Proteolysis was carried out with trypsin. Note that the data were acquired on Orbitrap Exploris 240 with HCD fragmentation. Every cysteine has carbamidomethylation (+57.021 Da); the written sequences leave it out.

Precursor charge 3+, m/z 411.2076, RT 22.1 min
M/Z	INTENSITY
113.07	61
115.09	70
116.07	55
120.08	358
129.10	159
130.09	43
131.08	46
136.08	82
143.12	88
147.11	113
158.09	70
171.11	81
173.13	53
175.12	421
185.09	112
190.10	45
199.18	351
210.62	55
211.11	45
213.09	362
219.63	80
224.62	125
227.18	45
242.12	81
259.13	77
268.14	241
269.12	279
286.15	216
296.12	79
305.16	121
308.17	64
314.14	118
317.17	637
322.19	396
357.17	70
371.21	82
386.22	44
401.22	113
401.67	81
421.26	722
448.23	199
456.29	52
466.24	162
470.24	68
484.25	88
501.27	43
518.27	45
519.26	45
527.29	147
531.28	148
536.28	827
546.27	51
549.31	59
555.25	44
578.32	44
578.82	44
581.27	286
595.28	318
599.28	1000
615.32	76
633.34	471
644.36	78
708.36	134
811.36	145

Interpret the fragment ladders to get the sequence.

The precursor m/z of 411.2076 at charge 3+ translates to a neutral mass of 1230.601 Da.

The y series is read from the C-terminus and starts from water plus a proton (19.018):
y1 175.12: +156.10 = R
y2 322.19: +147.07 = F
y3 421.26: +99.07 = V
y4 536.28: +115.02 = D
y5 633.34: +97.06 = P
Delta (MH+ - last y): 598.27 = unidentified residues

Start at 1.007 (a proton) and follow the b series from the N-terminus:
b2 286.15: +285.14 = a gap, perhaps E + R, or V + W
b4 484.25: +198.10 = a gap, perhaps P + T
b5 599.28: +115.03 = D
b7 811.36: +212.08 = a gap, perhaps D + P
MH+ less water exceeds the last b ion by 402.24, corresponding to unidentified residues

Putting the steps together: [285.14][198.10]DPDVFR. This is not a full sequence.

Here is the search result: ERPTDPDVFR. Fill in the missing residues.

285.14: ER, 285.144 by calculation
198.10: PT, 198.100 by calculation
Whole peptide: calculated 1230.599 Da, measured 1230.601.

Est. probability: 99%
Assignments:
175.12: y1
322.19: y2
421.26: y3
536.28: y4
633.34: y5
317.17: y5++
286.15: b2
484.25: b4
599.28: b5
811.36: b7
158.09: y1-NH3
305.16: y2-NH3
518.27: y4-H2O
519.26: y4-NH3
615.32: y5-H2O
308.17: y5-H2O++
268.14: b2-H2O
269.12: b2-NH3
466.24: b4-H2O
581.27: b5-H2O
185.09: int. DP-CO
213.09: int. DP
296.12: int. PTD-H2O
314.14: int. PTD
470.24: int. RPTD
120.08: immonium F